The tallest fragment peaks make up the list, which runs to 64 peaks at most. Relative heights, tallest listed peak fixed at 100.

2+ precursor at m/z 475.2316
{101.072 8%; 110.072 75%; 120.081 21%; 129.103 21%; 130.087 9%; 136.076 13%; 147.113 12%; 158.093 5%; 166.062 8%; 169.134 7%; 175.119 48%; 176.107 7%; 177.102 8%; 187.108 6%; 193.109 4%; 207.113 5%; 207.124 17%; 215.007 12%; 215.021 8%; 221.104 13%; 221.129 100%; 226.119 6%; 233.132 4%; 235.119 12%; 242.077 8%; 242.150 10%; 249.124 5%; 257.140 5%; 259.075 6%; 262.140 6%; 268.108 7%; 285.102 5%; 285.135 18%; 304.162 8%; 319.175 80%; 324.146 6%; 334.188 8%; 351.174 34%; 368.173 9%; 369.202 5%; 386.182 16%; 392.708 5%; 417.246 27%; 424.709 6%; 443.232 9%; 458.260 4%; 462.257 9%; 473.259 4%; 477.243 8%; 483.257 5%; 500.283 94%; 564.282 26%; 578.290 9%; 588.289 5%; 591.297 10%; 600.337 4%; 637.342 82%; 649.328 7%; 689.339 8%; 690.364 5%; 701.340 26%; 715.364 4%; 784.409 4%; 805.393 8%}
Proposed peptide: TFHM[Oxidation]LER (prob. 99%)
Modified residues: oxidation on M4
Chemical formula: C41H64N12O12S
Calculated mass: 948.4487 Da
Precursor mass error: -0.1 ppm
Share of listed intensity explained: 66%
Bonds covered: 6 of 6
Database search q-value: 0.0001
Protein match: Acidic fibroblast growth factor intracellular-binding protein (FIBP, O43427)
Protein positions: 62-68
Taxon: Homo sapiens
Observed mass: 948.449 Da
Fragment ions: y1 +R at 175.12, y2 +E at 304.16, y3 +L at 417.25, y4 +M[Oxidation] at 564.28, y5 +H at 701.34, y5++ at 351.17, y6++ +F at 424.71, b2 +TF at 249.12, b3 +H at 386.18, y1-NH3 at 158.09, y4-CH4SO at 500.28, y5-CH4SO at 637.34, y5-CH4SO++ at 319.18, y6-CH4SO at 784.41, y6-CH4SO++ at 392.71, b3-H2O at 368.17, a2 at 221.13, p-CH4SO++ at 443.23, H immonium at 110.07, F immonium at 120.08

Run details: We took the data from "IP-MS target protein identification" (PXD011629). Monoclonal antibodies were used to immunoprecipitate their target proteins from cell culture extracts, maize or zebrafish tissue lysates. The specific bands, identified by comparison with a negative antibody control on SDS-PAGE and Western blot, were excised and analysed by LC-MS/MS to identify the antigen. Experimental condition: material: SDS-PAGE gel band of immunoprecipitate; treatment: immunoprecipitation with monoclonal antibody; extract: antibody pull-down, in-gel digest. The protease used was trypsin. Spectra were acquired by HCD fragmentation.